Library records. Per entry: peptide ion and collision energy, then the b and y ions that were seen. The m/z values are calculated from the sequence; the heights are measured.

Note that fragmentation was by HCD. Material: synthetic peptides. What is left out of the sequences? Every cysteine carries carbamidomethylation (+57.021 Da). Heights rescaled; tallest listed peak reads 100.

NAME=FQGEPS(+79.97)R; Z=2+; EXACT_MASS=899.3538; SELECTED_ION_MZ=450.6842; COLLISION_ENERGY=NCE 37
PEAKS
175.119 <100%> y1
276.134 <84%> b2
333.156 <25%> b3
625.234 <12%> y5

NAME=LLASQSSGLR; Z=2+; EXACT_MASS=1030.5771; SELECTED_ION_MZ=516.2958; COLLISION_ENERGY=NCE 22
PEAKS
175.119 <2%> y1
227.175 <52%> b2
298.213 <15%> b3
324.177 <1%> y6^2
345.224 <4%> y3
367.693 <1%> y7^2
385.245 <6%> b4
403.212 <19%> y8^2
432.257 <8%> y4
459.754 <15%> y9^2
513.303 <6%> b5
519.289 <25%> y5
600.335 <2%> b6
647.347 <17%> y6
734.379 <29%> y7
805.416 <100%> y8
857.473 <1%> b9
918.500 <6%> y9

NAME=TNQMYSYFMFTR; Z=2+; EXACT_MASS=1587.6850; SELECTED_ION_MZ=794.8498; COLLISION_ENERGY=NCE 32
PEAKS
175.119 <14%> y1
216.098 <36%> b2
276.167 <12%> y2
344.156 <49%> b3
423.235 <15%> y3
475.197 <9%> b4
554.276 <21%> y4
701.344 <36%> y5
864.407 <31%> y6
951.439 <79%> y7
1114.503 <100%> y8
1245.543 <58%> y9
1373.602 <19%> y10

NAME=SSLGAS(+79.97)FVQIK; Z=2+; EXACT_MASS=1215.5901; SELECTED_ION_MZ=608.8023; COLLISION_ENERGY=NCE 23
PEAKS
147.113 <21%> y1
175.071 <10%> b2
260.197 <16%> y2
288.155 <7%> b3
345.177 <10%> b4
388.255 <17%> y3
416.214 <8%> b5
465.228 <7%> y8^2
487.324 <8%> y4
521.770 <100%> y9^2
565.286 <17%> y10^2
634.392 <8%> y5
801.391 <27%> y6
829.349 <3%> b8
872.428 <15%> y7
929.449 <86%> y8
957.408 <4%> b9
1042.533 <11%> y9
1070.492 <9%> b10

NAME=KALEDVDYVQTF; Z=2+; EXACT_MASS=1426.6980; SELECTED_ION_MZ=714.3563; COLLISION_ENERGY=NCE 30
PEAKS
166.086 <55%> y1
200.139 <4%> b2
267.134 <95%> y2
313.223 <5%> b3
386.198 <2%> b7^2
395.193 <12%> y3
442.266 <7%> b4
467.729 <9%> b8^2
494.261 <5%> y4
517.264 <4%> b9^2
557.293 <12%> b5
581.293 <1%> b10^2
631.817 <12%> b11^2
656.361 <20%> b6
771.388 <53%> b7
934.452 <100%> b8
1033.520 <87%> b9
1161.579 <39%> b10
1262.626 <4%> b11